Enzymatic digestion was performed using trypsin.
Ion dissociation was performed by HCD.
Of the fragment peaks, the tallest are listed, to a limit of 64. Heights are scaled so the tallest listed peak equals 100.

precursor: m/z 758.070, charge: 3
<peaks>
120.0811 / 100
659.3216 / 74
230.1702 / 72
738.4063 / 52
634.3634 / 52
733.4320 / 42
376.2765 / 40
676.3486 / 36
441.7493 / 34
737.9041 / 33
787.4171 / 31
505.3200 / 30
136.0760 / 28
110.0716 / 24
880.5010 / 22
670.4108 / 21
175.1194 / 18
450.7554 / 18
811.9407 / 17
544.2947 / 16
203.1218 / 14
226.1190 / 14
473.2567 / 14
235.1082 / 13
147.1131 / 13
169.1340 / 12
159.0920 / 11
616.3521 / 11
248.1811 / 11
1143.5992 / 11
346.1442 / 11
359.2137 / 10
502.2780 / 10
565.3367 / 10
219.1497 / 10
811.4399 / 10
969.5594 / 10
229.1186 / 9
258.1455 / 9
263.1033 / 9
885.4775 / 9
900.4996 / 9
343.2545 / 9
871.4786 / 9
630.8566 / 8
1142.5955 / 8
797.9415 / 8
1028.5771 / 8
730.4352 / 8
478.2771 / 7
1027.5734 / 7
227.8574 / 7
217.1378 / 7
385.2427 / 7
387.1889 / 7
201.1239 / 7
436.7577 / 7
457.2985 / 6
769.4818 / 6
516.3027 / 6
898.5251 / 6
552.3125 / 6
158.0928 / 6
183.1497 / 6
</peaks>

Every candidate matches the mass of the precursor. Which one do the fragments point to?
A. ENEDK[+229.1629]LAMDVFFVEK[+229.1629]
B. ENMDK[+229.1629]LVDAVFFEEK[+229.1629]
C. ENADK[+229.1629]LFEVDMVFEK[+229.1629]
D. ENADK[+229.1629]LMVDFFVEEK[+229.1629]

D

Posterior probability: 99%
Assigned peaks: 376.2765 y1; 505.3200 y2; 634.3634 y3; 733.4320 y4; 880.5010 y5; 1027.5734 y6; 1142.5955 y7; 787.4171 b5; 900.4996 b6; 450.7554 b6 2+; 616.3521 y3-H2O; 441.7493 b6-H2O 2+; 346.1442 internal MVD; 120.0811 imm F; 230.1702 cleaved tag; 1028.5771 y6 13C; 1143.5992 y7 13C